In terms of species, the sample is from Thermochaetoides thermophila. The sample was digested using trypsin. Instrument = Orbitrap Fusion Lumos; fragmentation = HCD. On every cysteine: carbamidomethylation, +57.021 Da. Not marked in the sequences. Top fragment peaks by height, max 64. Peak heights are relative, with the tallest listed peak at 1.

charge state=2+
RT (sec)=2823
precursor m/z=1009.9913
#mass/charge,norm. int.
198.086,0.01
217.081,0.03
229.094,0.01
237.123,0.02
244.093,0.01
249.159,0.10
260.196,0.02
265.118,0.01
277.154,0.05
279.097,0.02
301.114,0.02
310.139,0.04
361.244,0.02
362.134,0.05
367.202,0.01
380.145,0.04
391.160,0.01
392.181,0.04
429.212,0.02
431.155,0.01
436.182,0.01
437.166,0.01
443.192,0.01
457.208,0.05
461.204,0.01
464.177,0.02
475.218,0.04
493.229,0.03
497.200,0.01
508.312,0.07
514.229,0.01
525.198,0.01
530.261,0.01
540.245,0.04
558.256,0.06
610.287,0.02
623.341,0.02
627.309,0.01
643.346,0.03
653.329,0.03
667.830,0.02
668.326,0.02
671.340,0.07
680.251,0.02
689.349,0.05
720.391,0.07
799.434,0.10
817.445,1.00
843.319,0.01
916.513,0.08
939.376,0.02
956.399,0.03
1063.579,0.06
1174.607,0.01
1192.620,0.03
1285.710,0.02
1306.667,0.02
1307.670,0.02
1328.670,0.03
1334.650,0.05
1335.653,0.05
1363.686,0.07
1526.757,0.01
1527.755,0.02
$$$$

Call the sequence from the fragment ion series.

Precursor m/z = 1009.9913, charge = 2+, neutral mass = 2017.968 Da.

The y ladder begins at 19.018 (water plus a proton) and is read from the C-terminus:
y2 260.196: +241.178 = possibly K + L/I (order not shown)
y3 361.244: +101.048 = T
y4 508.312: +147.068 = F
y5 623.341: +115.029 = D
y6 720.391: +97.050 = P
y7 817.445: +97.054 = P
y8 916.513: +99.068 = V
y9 1063.579: +147.066 = F
y10 1192.620: +129.041 = E
y11 1306.667: +114.047 = N
y12 1363.686: +57.019 = G
y13 1526.757: +163.071 = Y
Last y ion to whole peptide (MH+): 492.22 = a gap (residues unknown)

b ladder (N-terminus first), start = proton (1.007):
b2 277.154: +276.147 = possibly L/I + Y (order not shown)
b3 392.181: +115.027 = D
b4 493.229: +101.048 = T
b 956.399: +463.170 = a gap (residues unknown)

These steps get as far as <gap 276.147>DTYGNEFVPPDFT<gap 241.178>, leaving the gaps open.

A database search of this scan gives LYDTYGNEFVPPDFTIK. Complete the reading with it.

LY weighs 276.147, for the gap of 276.147.
IK weighs 241.179, for the gap of 241.178.
Calculated mass 2017.967 Da; observed 2017.968 Da.

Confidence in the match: 99%
Identified fragments:
260.196  y2
361.244  y3
508.312  y4
623.341  y5
720.391  y6
817.445  y7
916.513  y8
1063.579  y9
1192.620  y10
1306.667  y11
1363.686  y12
1526.757  y13
277.154  b2
392.181  b3
493.229  b4
956.399  b8
799.434  y7-H2O
1174.607  y10-H2O
475.218  b4-H2O
939.376  b8-NH3
249.159  a2
217.081  int. DT
237.123  int. TY-CO
244.093  int. NE
265.118  int. TY
279.097  int. YD
301.114  int. GNE
310.139  int. PPD
362.134  int. YDT-H2O
380.145  int. YDT
391.160  int. NEF
436.182  int. TYGN
437.166  int. DTYG
457.208  int. PPDF
461.204  int. PDFT
464.177  int. YGNE
558.256  int. PPDFT
671.340  int. PPDFTI
1307.670  y11 13C
1527.755  y13 13C